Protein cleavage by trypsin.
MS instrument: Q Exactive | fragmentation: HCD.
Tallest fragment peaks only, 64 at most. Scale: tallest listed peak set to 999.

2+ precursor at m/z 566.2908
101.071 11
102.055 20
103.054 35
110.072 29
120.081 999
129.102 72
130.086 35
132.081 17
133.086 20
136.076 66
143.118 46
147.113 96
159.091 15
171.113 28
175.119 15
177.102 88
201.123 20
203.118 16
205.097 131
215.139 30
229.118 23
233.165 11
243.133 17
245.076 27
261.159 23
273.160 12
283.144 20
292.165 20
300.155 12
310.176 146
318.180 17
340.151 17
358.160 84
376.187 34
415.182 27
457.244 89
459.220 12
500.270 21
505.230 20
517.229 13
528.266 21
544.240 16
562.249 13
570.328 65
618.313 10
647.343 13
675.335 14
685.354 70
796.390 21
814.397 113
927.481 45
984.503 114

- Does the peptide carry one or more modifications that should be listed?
  No modifications to list.

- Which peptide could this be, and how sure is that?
  * FGLEDLFYK, probability 0.99

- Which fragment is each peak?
  102.055: E immonium; 120.081: F immonium; 129.102: y_1-H2O; 130.086: y_1-NH3; 136.076: Y immonium; 143.118: int. GL-CO; 147.113: y_1; 171.113: int. GL; 177.102: a_2; 201.123: int. DL-CO; 205.097: b_2; 215.139: int. LE-CO; 229.118: int. DL; 233.165: int. LF-CO; 243.133: int. LE; 245.076: int. ED; 261.159: int. LF; 292.165: y_2-H2O; 300.155: int. GLE; 310.176: y_2; 318.180: b_3; 340.151: int. LED-H2O; 358.160: int. LED; 376.187: int. DLF; 415.182: int. GLED; 457.244: y_3; 505.230: int. EDLF; 544.240: b_5-H2O; 562.249: b_5; 570.328: y_4; 647.343: a_6; 675.335: b_6; 685.354: y_5; 796.390: y_6-H2O; 814.397: y_6; 927.481: y_7; 984.503: y_8

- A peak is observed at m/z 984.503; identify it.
  m/z 984.503 is labelled y_8, which refers to the last 8 residues (GLEDLFYK), charge 1+.

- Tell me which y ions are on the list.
  y1, y2, y3, y4, y5, y6, y7 and y8.

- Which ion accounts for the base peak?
  m/z 120.081 is identified as F immonium, representing the immonium ion of phenylalanine.

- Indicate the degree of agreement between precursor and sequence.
  The error is +2.0 ppm, given a calculated m/z of 566.2897.